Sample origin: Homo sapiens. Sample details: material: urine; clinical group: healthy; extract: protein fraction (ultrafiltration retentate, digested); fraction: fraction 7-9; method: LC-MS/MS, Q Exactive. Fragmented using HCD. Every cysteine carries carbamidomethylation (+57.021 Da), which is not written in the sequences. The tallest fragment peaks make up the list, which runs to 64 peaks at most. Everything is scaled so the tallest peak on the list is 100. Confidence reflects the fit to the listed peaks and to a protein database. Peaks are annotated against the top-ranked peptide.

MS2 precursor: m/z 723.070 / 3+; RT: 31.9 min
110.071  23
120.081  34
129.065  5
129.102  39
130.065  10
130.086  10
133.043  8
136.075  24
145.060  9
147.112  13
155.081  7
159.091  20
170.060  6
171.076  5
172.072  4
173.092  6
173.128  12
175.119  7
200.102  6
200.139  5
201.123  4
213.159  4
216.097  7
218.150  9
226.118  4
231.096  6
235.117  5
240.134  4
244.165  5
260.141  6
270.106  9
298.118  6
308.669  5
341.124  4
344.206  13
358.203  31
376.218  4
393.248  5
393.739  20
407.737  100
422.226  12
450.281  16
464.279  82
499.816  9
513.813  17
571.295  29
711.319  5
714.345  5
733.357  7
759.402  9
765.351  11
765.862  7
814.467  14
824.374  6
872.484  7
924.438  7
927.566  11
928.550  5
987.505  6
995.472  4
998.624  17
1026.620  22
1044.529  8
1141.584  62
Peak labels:
m/z 147.112: y1
m/z 218.150: y2
m/z 759.402: y7
m/z 872.484: y8
m/z 987.505: y9
m/z 1044.529: y10
m/z 1141.584: y11
m/z 571.295: y11²⁺
m/z 129.065: b2
m/z 422.226: b4
m/z 260.141: b5²⁺
m/z 308.669: b6²⁺
m/z 358.203: b7²⁺
m/z 814.467: b8
m/z 407.737: b8²⁺
m/z 464.279: b9²⁺
m/z 1026.620: b10
m/z 513.813: b10²⁺
m/z 129.102: y1-H2O
m/z 130.086: y1-NH3
m/z 200.139: y2-H2O
m/z 201.123: y2-NH3
m/z 998.624: a10
m/z 155.081: int(PG)
m/z 172.072: int(GN)
m/z 213.159: int(VL)
m/z 235.117: int(HP)
m/z 270.106: int(PGD)
m/z 393.248: int(PPVV)
m/z 110.071: immonium H
Call: AGRHPPVVLVPGDLGNQLEAK
Confidence: almost certain
Modifications: none
Formula: C96H159N29O28
Explained intensity: 64%
Bonds covered: 14 of 20
Protein match: Lysosomal phospholipase A and acyltransferase (PLA2G15, Q8NCC3)
Observed mass: 2166.188 Da